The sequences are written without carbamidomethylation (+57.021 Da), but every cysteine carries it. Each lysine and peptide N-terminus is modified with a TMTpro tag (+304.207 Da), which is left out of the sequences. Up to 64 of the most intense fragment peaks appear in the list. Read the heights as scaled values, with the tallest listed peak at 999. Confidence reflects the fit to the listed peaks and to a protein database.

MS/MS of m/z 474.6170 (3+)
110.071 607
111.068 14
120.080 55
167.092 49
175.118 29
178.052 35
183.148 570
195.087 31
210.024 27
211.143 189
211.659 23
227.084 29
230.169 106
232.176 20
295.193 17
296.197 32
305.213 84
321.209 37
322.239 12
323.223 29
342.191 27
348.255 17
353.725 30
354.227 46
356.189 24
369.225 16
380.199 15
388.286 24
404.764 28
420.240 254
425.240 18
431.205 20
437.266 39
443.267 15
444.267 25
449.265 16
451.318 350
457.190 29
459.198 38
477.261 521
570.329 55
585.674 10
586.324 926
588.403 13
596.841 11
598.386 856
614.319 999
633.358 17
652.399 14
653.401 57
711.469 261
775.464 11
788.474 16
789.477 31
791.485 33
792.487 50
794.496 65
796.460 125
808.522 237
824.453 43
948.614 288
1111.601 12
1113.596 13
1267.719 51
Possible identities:
1. DGHPLFK [0.99]
Modified residues: only the fixed ones | Molecular formula: C54[13C]14H106N12[15N]4O16 | Intensity explained: 80%
Assigned peaks:
614.319 → b3
586.324 → a3
598.386 → y2
110.071 → imm. H
183.148 → internal PL-CO
477.261 → b2
451.318 → y1
711.469 → y3
420.240 → b1
808.522 → y4
211.143 → internal PL
796.460 → a5
305.213 → tag ion
120.080 → imm. F
167.092 → internal GH-CO
824.453 → b5
195.087 → internal GH
404.764 → y4++
356.189 → b4++
449.265 → a2

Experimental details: Cleavage enzyme: trypsin. For these measurements the instrument was Orbitrap Exploris 480. Fragment peaks have been charge-reduced to 1+ wherever their charge could be determined.